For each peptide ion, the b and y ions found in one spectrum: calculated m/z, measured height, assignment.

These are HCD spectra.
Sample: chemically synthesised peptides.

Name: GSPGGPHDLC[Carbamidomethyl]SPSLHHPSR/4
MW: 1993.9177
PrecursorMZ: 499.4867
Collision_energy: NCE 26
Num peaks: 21
145.061 9 b2
175.119 1 y1
248.635 3 y4++
310.835 1 y8+++
317.164 2 y5++
359.204 10 y3
393.189 1 y10+++
465.749 8 y8++
469.226 1 y12+++
496.263 6 y4
509.265 6 y9++
514.913 1 y13+++
547.263 2 y14+++
566.271 4 y15+++
585.278 23 y16+++
589.280 7 y10++
617.629 100 y17+++
633.322 2 y5
645.822 6 y11++
703.336 4 y12++
771.865 1 y13++

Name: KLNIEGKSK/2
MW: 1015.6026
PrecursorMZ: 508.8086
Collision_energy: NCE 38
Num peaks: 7
147.113 100 y1
234.145 46 y2
242.186 17 b2
661.388 22 y6
783.472 24 b7
870.504 9 b8
888.515 5 y8

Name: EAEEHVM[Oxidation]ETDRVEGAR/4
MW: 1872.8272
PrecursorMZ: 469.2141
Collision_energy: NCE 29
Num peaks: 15
175.119 9 y1
201.087 8 b2
303.178 14 y3
344.198 31 y6++
401.712 30 y7++
426.875 9 y11+++
432.220 8 y4
452.236 63 y8++
472.561 100 y12+++
515.576 62 y13+++
516.757 97 y9++
558.590 83 y14+++
582.269 37 y15+++
590.275 82 y10++
639.809 64 y11++

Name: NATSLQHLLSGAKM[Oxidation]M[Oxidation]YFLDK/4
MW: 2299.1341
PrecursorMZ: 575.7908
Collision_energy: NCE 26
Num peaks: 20
147.113 11 y1
186.087 24 b2
262.140 5 y2
287.135 2 b3
375.224 2 y3
516.932 2 y13+++
562.618 3 y14+++
605.304 5 y15+++
615.310 2 b6
618.294 3 y10++
642.999 14 y16+++
661.810 19 y11++
672.009 47 y17+++
685.356 14 y5
705.692 100 y18+++
718.352 26 y12++
729.371 18 y19+++
774.894 5 y13++
843.423 10 y14++
907.452 6 y15++

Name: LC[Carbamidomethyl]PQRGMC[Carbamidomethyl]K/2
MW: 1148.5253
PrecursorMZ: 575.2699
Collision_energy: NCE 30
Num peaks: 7
147.113 12 y1
274.122 31 b2
307.143 4 y2
438.713 38 y7++
518.728 32 y8++
779.365 4 y6
876.418 100 y7

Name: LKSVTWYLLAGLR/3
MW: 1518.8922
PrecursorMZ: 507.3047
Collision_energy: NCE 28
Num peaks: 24
175.119 6 y1
208.634 2 y4++
242.186 4 b2
265.176 8 y5++
288.203 2 y2
321.719 3 y6++
329.218 1 b3
345.224 45 y3
358.211 2 b6++
416.262 91 y4
428.287 1 b4
439.742 5 b7++
496.284 3 b8++
496.290 3 y8++
529.346 100 y5
552.826 1 b9++
642.430 43 y6
703.911 1 y12++
715.414 16 b6
805.493 13 y7
878.477 30 b7
991.561 22 b8
991.572 22 y8
1104.645 2 b9

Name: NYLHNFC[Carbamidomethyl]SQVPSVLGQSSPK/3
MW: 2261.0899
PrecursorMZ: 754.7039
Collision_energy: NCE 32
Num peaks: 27
147.113 3 y1
244.166 8 y2
278.114 5 b2
331.198 2 y3
391.198 2 b3
395.188 1 b6++
418.230 4 y4
475.203 4 b7++
500.277 29 y10++
518.719 5 b8++
528.257 8 b4
546.288 3 y5
582.748 4 b9++
603.310 24 y6
632.282 4 b10++
642.299 7 b5
716.394 18 y7
789.368 12 b6
815.462 9 y8
867.928 1 y16++
902.494 15 y9
949.398 11 b7
999.547 100 y10
1036.431 6 b8
1098.615 4 y11
1164.489 17 b9
1263.557 11 b10

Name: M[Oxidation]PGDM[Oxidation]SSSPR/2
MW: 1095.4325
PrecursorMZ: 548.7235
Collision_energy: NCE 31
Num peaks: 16
175.119 6 y1
245.095 24 b2
272.172 28 y2
302.117 1 b3
340.655 5 y6++
359.204 26 y3
417.144 9 b4
446.236 19 y4
475.206 100 y9++
533.268 45 y5
564.179 1 b5
680.303 19 y6
795.330 19 y7
825.275 2 b8
852.352 52 y8
949.404 26 y9

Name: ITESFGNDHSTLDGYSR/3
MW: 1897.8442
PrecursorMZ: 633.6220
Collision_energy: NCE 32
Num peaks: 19
175.119 35 y1
215.139 68 b2
262.151 23 y2
482.236 100 y4
518.246 20 y9++
597.263 30 y5
632.781 16 y11++
661.292 59 y12++
710.347 23 y6
734.826 37 y13++
778.342 96 y14++
811.394 32 y7
842.864 70 y15++
893.387 89 y16++
898.427 55 y8
1035.485 28 y9
1150.512 10 y10
1264.555 9 y11
1321.577 10 y12

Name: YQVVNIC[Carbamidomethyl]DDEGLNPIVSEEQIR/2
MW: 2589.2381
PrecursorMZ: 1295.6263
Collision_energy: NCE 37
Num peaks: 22
175.119 16 y1
288.203 5 y2
292.129 100 b2
391.198 35 b3
416.262 14 y3
490.266 6 b4
545.304 18 y4
604.309 2 b5
674.347 7 y5
717.393 4 b6
761.379 37 y6
860.447 18 y7
973.531 3 y8
1070.584 44 y9
1184.627 16 y10
1297.711 4 y11
1354.733 14 y12
1483.775 12 y13
1598.802 7 y14
1713.829 3 y15
1873.860 7 y16
1986.944 2 y17